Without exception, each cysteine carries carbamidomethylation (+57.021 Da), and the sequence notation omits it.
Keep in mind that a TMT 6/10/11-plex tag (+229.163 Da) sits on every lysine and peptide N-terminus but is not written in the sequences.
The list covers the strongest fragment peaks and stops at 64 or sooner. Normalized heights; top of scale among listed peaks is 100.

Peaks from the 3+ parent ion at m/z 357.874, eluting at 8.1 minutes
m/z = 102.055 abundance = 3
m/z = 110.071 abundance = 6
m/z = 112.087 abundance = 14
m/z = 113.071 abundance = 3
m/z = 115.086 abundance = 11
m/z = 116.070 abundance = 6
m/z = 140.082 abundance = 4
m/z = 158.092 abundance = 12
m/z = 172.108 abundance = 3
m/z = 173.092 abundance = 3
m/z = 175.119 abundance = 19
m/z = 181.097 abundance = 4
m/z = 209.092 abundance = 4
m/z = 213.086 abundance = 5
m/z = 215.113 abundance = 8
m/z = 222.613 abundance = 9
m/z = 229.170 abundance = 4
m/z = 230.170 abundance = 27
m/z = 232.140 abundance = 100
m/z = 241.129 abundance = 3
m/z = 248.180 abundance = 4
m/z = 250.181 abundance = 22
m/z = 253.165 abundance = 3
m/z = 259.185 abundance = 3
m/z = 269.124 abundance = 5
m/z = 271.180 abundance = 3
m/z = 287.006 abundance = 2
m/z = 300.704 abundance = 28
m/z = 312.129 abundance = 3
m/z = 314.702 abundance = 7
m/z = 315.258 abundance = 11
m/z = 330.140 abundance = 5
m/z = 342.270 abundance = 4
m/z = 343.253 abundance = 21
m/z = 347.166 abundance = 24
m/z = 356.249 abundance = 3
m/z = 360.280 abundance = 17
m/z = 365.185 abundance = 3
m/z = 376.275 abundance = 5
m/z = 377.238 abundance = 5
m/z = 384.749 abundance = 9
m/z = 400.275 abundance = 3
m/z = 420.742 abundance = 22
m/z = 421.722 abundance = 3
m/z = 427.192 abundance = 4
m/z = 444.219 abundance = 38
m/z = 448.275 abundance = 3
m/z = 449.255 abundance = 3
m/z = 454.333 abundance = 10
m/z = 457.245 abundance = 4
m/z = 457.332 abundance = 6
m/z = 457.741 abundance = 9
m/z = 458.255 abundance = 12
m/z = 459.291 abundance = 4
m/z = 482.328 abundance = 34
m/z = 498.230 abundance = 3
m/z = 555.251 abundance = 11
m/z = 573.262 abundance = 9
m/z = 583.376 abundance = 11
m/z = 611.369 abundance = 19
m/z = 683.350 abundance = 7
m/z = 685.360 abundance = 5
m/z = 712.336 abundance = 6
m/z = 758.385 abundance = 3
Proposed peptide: LREPDGR (secure)
Elemental formula: C42[13C]4H79N14[15N]O14 | Monoisotopic mass: 1070.6035 Da | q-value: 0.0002 | Protein: CENP-V/GFA domain-containing protein (CTHT_0049730, G0SBC4) | Residues: 88-94 | Observed mass: 1070.600 Da | Residues whose order the peaks leave open: none
Labelled peaks: 102.055 is Imm-E, 112.087 is Imm-R-NH3, 158.092 is y1-NH3, 175.119 is y1, 213.086 is internal-PD, 215.113 is y2-NH3, 222.613 is y4++, 230.170 is intact tag, 232.140 is y2, 250.181 is b2++, 314.702 is b3++, 315.258 is a1, 330.140 is y3-NH3, 343.253 is b1, 347.166 is y3, 365.185 is y6++, 420.742 is b5++, 427.192 is y4-NH3, 444.219 is y4, 449.255 is b6++, 482.328 is b2-NH3, 498.230 is internal-REPD, 555.251 is y5-H2O, 573.262 is y5, 611.369 is b3-NH3, 712.336 is y6-NH3

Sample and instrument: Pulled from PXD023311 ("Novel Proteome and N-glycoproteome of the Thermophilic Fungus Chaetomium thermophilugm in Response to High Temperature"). The specimen is from Thermochaetoides thermophila. Conditions of this sample: strain: CGMCC 3.17990; material: mycelium; medium: CCM medium; time: 3 days growth; temperature: 30, 50 and 55 °C mixed in one TMT set; fraction: 14. Cleaved with trypsin. Setup: Q Exactive Plus, HCD.